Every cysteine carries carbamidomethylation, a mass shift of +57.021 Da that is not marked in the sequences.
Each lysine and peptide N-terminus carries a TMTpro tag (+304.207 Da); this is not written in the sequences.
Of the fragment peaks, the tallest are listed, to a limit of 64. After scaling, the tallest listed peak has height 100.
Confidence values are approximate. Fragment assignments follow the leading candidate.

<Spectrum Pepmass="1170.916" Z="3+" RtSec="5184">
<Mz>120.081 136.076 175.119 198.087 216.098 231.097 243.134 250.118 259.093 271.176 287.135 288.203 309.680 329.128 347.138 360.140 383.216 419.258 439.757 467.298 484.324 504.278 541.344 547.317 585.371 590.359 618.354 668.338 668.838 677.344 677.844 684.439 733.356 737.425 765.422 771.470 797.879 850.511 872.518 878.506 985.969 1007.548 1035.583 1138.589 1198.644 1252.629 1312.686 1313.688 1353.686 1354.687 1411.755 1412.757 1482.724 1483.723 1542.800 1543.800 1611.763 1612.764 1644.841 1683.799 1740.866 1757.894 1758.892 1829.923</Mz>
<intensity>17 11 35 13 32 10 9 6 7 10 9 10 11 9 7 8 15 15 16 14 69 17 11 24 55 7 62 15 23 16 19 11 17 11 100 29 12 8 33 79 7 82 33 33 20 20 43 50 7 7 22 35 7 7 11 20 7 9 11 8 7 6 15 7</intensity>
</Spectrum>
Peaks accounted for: [(120.081, "immonium F"), (136.076, "immonium Y"), (175.119, "y_1+"), (198.087, "int. NT-H2O"), (216.098, "int. NT"), (231.097, "int. TE"), (243.134, "int. IE"), (259.093, "int. EE"), (271.176, "y_2-NH3+"), (287.135, "int. ANT"), (288.203, "y_2+"), (329.128, "int. MNT-H2O"), (347.138, "int. MNT"), (360.140, "int. TEE"), (419.258, "b_1+"), (467.298, "y_4-NH3+"), (484.324, "y_4+"), (547.317, "b_2+"), (585.371, "y_5+"), (590.359, "a_3+"), (618.354, "b_3+"), (684.439, "y_6+"), (737.425, "a_4+"), (765.422, "b_4+"), (771.470, "y_7+"), (850.511, "a_5+"), (872.518, "y_8+"), (878.506, "b_5+"), (1007.548, "b_6+"), (1035.583, "y_9+"), (1138.589, "b_7+"), (1198.644, "y_10+"), (1252.629, "b_8+"), (1312.686, "y_11+"), (1313.688, "y_11+ iso1"), (1353.686, "b_9+"), (1354.687, "b_9+ iso1"), (1411.755, "y_12+"), (1412.757, "y_12+ iso1"), (1482.724, "b_10+"), (1483.723, "b_10+ iso1"), (1542.800, "y_13+"), (1543.800, "y_13+ iso1"), (1611.763, "b_11+"), (1612.764, "b_11+ iso1"), (1740.866, "y_15-NH3+"), (1757.894, "y_15+")]
Best match: NQAFIEMNTEEAANTMVNYYTSVTPVLR
Certainty: 99%
Calculated mass: 3509.7131 Da; Explained intensity: 83%; Bond coverage: 24 of 27; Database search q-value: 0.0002; From protein: Polypyrimidine tract-binding protein 1 (PTBP1, P26599); Position in protein: 95-122

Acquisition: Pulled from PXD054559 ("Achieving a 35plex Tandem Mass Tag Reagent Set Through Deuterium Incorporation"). Origin (species): Homo sapiens. The peptides come from proteins digested with trypsin. Fragmentation mode: HCD.